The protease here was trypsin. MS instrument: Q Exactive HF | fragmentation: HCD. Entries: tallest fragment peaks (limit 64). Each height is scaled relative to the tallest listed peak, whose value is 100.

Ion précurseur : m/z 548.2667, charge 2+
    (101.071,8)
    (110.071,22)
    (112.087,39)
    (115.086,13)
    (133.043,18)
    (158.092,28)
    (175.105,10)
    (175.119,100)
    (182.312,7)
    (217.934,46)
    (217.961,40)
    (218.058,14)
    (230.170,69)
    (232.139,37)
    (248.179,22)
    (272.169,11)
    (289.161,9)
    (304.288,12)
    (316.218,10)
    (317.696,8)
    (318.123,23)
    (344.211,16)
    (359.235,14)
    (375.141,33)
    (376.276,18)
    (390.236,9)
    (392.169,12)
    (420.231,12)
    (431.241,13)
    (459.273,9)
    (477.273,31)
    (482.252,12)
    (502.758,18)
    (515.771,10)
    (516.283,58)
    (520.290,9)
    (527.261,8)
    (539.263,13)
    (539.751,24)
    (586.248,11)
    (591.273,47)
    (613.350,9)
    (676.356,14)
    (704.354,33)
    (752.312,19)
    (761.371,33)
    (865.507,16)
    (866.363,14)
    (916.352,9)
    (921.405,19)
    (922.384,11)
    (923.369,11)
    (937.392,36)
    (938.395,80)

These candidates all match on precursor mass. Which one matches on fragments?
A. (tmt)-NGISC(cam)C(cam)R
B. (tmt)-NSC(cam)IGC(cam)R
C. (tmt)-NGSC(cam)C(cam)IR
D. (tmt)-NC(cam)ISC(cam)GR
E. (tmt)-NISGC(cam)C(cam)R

(tmt)-NSC(cam)IGC(cam)R, option B.

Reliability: 99%
Annotated peaks: {"175.119": "y1", "392.169": "y3", "752.312": "y6", "344.211": "b1", "431.241": "b2", "591.273": "b3", "704.354": "b4", "761.371": "b5", "921.405": "b6", "158.092": "y1-NH3", "318.123": "y2-NH3", "375.141": "y3-NH3", "316.218": "a1", "676.356": "a4", "539.751": "precursor-NH3++", "112.087": "Imm-R-NH3", "133.043": "Imm-C(cam)", "230.170": "cleaved tag"}